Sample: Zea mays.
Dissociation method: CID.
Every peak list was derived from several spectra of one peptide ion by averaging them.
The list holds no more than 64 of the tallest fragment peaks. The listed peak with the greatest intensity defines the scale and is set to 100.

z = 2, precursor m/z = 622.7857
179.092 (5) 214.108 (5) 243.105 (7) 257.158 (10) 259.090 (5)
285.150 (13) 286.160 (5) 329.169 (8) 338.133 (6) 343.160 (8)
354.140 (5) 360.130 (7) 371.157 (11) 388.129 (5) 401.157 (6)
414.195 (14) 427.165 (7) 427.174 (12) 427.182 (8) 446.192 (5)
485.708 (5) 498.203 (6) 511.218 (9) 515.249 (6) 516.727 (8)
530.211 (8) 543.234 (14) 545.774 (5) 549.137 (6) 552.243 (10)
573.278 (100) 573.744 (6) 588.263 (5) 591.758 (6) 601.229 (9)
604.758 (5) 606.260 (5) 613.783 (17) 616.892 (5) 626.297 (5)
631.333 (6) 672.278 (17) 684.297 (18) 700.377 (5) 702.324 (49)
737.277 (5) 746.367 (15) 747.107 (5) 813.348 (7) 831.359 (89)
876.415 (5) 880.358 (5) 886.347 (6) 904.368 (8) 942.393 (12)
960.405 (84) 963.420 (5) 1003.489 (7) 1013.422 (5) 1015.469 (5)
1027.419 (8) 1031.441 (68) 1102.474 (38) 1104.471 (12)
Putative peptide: AAAAEEEPEEAK
Confidence in the match: very high, 99%
Alternative assignments: nothing close
Matched intensity: 67%
Fragment matches:
257.158 a4
259.090 int(EE)
285.150 b4
343.160 int(AAAE)
388.129 int(EEE)
401.157 int(AAEE)
414.195 b5
427.174 int(PEEA)
543.234 b6
573.278 y5
613.783 prec-H2O(2+)
672.278 b7
702.324 y6
813.348 y7-H2O
831.359 y7
880.358 b9-H2O
942.393 y8-H2O
960.405 y8
1013.422 y9-H2O
1027.419 b10
1031.441 y9
1102.474 y10